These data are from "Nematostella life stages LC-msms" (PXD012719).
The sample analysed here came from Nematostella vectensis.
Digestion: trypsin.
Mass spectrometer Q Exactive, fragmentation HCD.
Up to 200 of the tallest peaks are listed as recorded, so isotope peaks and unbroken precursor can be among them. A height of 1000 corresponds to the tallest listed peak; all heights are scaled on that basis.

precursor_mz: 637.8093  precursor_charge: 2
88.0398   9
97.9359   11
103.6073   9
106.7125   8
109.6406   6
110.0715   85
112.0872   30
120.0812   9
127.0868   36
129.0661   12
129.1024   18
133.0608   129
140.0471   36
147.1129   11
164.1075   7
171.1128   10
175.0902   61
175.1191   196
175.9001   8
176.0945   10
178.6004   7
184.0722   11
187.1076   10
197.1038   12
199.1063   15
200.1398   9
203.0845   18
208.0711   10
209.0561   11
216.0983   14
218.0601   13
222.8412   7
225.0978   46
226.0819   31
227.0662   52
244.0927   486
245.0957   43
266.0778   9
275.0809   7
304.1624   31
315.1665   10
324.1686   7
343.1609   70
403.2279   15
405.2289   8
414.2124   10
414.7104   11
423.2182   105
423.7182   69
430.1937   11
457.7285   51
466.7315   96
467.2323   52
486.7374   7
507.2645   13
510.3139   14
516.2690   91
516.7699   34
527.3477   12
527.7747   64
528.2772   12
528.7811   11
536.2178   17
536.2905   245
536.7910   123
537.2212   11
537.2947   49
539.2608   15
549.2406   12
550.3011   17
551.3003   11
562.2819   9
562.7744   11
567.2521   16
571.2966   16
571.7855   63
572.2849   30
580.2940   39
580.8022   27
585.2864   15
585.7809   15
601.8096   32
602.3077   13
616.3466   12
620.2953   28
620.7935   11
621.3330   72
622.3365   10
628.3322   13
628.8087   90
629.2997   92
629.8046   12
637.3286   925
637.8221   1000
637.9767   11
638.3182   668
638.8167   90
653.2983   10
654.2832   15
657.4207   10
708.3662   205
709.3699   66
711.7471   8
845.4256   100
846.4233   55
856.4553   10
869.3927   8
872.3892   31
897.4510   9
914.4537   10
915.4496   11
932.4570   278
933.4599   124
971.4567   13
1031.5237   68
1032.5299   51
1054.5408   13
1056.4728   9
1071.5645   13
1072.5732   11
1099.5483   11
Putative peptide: DQVSHSAFVER
Posterior probability: 0.99
Elemental formula: C54H83N17O19
Error: -0.8 ppm
Explained intensity: 44%
Bonds covered: 10 of 10
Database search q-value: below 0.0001
Measured neutral mass: 1273.604 Da
Stretches of unproven order: none
Fragment assignments:
y1+	175.12
y2+	304.16
y3+	403.23
y4+	550.30
y5+	621.33
y6+	708.37
y7+	845.43
y7++	423.22
y8+	932.46
y8++	466.73
y9+	1031.52
y9++	516.27
y10++	580.29
b2+	244.09
b3+	343.16
b4+	430.19
b5+	567.25
b6+	654.28
b8+	872.39
b9+	971.46
y7-H2O++	414.21
y8-H2O+	914.45
y8-H2O++	457.73
y9-H2O++	507.26
y10-H2O++	571.30
y10-NH3++	571.79
b2-H2O+	226.08
b2-NH3+	227.07
b5-H2O+	549.24
a1+	88.04
a2+	216.10
a3+	315.17
a5+	539.26
precursor-H2O++	628.81
precursor-NH3++	629.30
internal VS	187.11
internal SH-CO	197.10
internal SH	225.10
internal VSH	324.17
H immonium	110.07
R-NH3 immonium	112.09
F immonium	120.08
b2+ isotope	245.10
y7++ isotope	423.72
y8++ isotope	467.23
y9++ isotope	516.77
y4+ isotope	551.30
y10-NH3++ isotope	572.28
y5+ isotope	622.34
precursor-NH3++ isotope	629.80
y6+ isotope	709.37
y7+ isotope	846.42
y8-H2O+ isotope	915.45
y8+ isotope	933.46
y9+ isotope	1032.53